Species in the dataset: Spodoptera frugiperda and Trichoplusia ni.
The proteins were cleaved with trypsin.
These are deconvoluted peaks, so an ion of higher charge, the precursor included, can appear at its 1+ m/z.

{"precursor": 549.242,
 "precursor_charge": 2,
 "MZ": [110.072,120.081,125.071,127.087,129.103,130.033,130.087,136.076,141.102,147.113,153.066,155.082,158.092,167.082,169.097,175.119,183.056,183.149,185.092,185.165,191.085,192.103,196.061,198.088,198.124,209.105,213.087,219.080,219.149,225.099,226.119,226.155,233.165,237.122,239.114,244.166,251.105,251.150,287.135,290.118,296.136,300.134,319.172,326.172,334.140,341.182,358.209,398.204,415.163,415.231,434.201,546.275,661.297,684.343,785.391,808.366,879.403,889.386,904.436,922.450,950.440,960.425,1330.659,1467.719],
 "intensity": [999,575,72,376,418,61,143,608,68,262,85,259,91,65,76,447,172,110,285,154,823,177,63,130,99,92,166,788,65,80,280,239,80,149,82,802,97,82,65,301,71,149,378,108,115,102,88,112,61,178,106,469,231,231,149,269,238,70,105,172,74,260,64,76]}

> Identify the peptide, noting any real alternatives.
M(+15.99)AAFDMGNPK
Reliability: 99%

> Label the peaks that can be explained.
| m/z | ion |
|---|---|
| 120.081 | imm(F) |
| 129.103 | y1-18 |
| 130.087 | y1-17 |
| 147.113 | y1 |
| 155.082 | b2-64 |
| 191.085 | a2 |
| 219.080 | b2 |
| 226.119 | b3-64 |
| 226.155 | y2-18 |
| 244.166 | y2 |
| 290.118 | b3 |
| 334.140 | int(AFD) |
| 341.182 | y3-17 |
| 358.209 | y3 |
| 398.204 | y4-17 |
| 415.231 | y4 |
| 546.275 | y5 |
| 661.297 | y6 |
| 808.366 | y7 |
| 879.403 | y8 |
| 950.440 | y9 |

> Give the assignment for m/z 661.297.
Ion: y6. m/z: 661.297. Corresponds to the last 6 residues (DMGNPK), charge 1+.